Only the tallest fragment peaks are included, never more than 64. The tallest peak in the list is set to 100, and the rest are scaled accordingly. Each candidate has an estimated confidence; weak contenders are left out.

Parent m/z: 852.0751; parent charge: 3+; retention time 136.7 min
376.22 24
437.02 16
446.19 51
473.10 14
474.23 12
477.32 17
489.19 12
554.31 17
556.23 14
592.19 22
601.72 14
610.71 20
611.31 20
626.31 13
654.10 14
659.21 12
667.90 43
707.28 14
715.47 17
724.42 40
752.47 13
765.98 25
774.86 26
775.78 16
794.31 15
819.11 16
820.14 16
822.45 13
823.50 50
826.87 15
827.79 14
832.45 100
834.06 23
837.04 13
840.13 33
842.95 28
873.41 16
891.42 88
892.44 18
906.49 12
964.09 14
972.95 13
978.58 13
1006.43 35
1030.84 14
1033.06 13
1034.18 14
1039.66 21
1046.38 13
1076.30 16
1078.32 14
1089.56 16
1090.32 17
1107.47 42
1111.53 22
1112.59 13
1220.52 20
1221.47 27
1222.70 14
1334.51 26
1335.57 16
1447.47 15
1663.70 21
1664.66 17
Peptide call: RGLFDEEMNEILTDPSDDTK(tmt)
ID confidence: 99%
Close rivals: none
Modifications: a TMT 6/10/11-plex tag on K20
Chemical formula: C105[13C]4H173N26[15N]O41S
Calculated monoisotopic mass: 2553.2108 Da
Mass error: -2.8 ppm
Protein's organism: Homo sapiens
Order not fixed by the main ion series: R1-E10
Identified fragments: b14 2+ at 832.45; y6 at 891.42; y6 2+ or a4 at 446.19; b14-H2O 2+ at 823.50; b11 2+ at 667.90; y8 at 1107.47; b12 2+ at 724.42; y7 at 1006.43; b10 at 1221.47; b13 2+ at 774.86; b11 at 1334.51; b13-H2O 2+ at 765.98; y1 at 376.22; y3 at 592.19; b14 at 1663.70; b18 2+ at 1039.66; y9 at 1220.52; b10 2+ at 611.31; y6 iso1 at 892.44; y8 2+ at 554.31; y2 at 477.32; b12-H2O 2+ at 715.47; b14 iso1 at 1664.66; y6-H2O at 873.41; b11 iso1 at 1335.57; y5 at 794.31; y4 at 707.28; b17-H2O 2+ at 972.95

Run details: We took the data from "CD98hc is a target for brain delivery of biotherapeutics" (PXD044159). Origin (species): Homo sapiens. Proteins were proteolysed with trypsin. Precursors were fragmented using CID; instrument: Orbitrap Fusion. The fragment scans are low resolution (about ±0.5 m/z).